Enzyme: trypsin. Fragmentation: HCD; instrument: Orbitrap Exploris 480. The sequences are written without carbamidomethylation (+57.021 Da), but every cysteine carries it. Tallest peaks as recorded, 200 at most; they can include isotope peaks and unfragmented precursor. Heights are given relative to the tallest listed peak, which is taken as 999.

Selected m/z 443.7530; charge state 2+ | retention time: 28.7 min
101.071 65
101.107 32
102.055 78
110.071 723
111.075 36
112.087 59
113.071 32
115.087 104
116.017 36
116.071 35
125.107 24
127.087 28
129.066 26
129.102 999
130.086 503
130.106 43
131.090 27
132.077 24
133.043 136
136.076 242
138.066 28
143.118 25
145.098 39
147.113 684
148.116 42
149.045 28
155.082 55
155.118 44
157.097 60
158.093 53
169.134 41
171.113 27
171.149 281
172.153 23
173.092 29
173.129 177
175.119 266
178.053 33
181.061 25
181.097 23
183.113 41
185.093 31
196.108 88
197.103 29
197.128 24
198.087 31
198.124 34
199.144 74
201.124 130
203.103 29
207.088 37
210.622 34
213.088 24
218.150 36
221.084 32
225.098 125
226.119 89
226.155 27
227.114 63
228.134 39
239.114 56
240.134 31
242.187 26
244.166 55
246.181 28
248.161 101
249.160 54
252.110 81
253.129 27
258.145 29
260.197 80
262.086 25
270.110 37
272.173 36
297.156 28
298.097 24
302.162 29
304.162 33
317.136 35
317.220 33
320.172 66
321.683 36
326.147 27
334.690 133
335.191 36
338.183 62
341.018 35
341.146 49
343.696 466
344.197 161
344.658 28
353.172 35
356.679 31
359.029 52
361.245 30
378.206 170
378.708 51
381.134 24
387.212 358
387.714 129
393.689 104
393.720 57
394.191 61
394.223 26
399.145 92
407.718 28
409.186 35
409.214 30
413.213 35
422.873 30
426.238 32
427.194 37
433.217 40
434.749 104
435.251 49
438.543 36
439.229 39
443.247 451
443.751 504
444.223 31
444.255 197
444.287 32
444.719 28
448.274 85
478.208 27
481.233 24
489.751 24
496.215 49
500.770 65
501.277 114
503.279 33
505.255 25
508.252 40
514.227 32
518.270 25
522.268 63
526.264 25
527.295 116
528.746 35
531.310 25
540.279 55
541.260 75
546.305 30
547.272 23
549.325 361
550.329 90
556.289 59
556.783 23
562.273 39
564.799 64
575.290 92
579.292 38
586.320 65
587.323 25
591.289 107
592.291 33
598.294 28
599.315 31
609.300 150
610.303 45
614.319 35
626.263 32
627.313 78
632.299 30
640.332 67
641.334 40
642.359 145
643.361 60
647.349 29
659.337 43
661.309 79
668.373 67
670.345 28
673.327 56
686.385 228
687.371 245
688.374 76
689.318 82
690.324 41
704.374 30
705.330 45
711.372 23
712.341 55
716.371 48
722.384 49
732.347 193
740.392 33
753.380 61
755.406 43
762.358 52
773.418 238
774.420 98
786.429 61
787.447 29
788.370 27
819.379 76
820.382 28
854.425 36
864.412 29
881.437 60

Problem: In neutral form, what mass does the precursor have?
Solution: Applying (m/z − 1.00728) × 2 yields 885.491 Da.

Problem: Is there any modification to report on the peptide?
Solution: No modifications to list.

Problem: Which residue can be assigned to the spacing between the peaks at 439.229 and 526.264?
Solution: The gap amounts to 87.035; the matching residue is serine (S) at residue mass 87.032.

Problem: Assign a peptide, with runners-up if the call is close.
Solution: LSHTSTLK
Assignment confidence: confident
Runners-up: none in contention

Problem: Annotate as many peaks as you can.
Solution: 101.107 [imm K], 110.071 [imm H], 111.075 [imm H 13C], 129.102 [y1-H2O+], 130.086 [y1-NH3+], 130.106 [y1-H2O+ 13C], 131.090 [y1-NH3+ 13C], 147.113 [y1+], 148.116 [y1+ 13C], 173.129 [a2+], 183.113 [b2-H2O+], 197.103 [internal SH-CO], 201.124 [b2+], 207.088 [internal SH-H2O], 225.098 [internal SH], 239.114 [internal HT], 242.187 [y2-H2O+], 260.197 [y2+], 320.172 [b3-H2O+], 326.147 [internal SHT], 334.690 [y6-H2O++], 335.191 [y6-H2O++ 13C], 338.183 [b3+], 343.696 [y6++], 344.197 [y6++ 13C], 361.245 [y3+], 378.206 [y7-H2O++], 378.708 [y7-H2O++ 13C], 387.212 [y7++], 387.714 [y7++ 13C], 427.194 [internal HTST], 434.749 [precursor-H2O++], 435.251 [precursor-H2O++ 13C], 439.229 [b4+], 443.751 [precursor++], 444.255 [precursor++ 13C], 448.274 [y4+], 508.252 [b5-H2O+], 526.264 [b5+], 531.310 [y5-H2O+], 549.325 [y5+], 550.329 [y5+ 13C], 599.315 [a6+], 609.300 [b6-H2O+], 610.303 [b6-H2O+ 13C], 627.313 [b6+], 668.373 [y6-H2O+], 686.385 [y6+], 722.384 [b7-H2O+], 740.392 [b7+], 755.406 [y7-H2O+], 773.418 [y7+], 774.420 [y7+ 13C]